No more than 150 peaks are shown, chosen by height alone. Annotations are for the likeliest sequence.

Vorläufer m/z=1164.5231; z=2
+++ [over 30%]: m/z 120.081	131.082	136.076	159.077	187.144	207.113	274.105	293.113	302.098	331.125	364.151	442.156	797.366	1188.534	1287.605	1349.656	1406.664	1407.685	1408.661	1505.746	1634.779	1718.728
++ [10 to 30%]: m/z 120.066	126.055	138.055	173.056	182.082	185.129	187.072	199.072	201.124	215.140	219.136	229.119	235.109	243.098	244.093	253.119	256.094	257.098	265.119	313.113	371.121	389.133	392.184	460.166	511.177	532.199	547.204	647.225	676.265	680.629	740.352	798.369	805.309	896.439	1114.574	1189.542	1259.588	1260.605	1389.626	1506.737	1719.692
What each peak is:
y(1)+ 120.07
imm(F) 120.08
a(2)+ 131.08
imm(Y) 136.08
b(2)+ 159.08
internal DG 173.06
internal AD 187.07
y(2)-H2O+ 201.12
internal SF-CO 207.11
y(2)+ 219.14
internal EV 229.12
internal SF 235.11
internal ADG 244.09
b(3)-H2O+ 256.09
internal YE-CO 265.12
b(3)+ 274.11
internal YE 293.11
internal DGE 302.10
b(4)-H2O+ 313.11
b(4)+ 331.13
internal ESF 364.15
internal DGES 389.13
internal VYE 392.18
b(5)-H2O+ 442.16
b(5)+ 460.17
b(6)+ 547.20
b(7)-H2O+ 676.27
b(8)-H2O+ 805.31
y(12)+ 1349.66
y(13)-NH3+ 1389.63
y(13)+ 1406.66
y(14)+ 1505.75
y(14)+ M+1 1506.74
y(15)+ 1634.78
b(17)+ 1718.73
Peptide: SADGESFEVGPGARWGDVYEVT
Estimated probability: 0.99
Theoretical neutral mass: 2327.0342 Da; Explained intensity: 59%; Observed mass: 2327.032 Da; Order taken from the database: S1-A2, P11-D17, V18-E20

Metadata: The sample: material: conidial surface peptides (trypsin shaving); medium: potato dextrose agar. Protease for the digest: trypsin. The instrument was Q Exactive HF.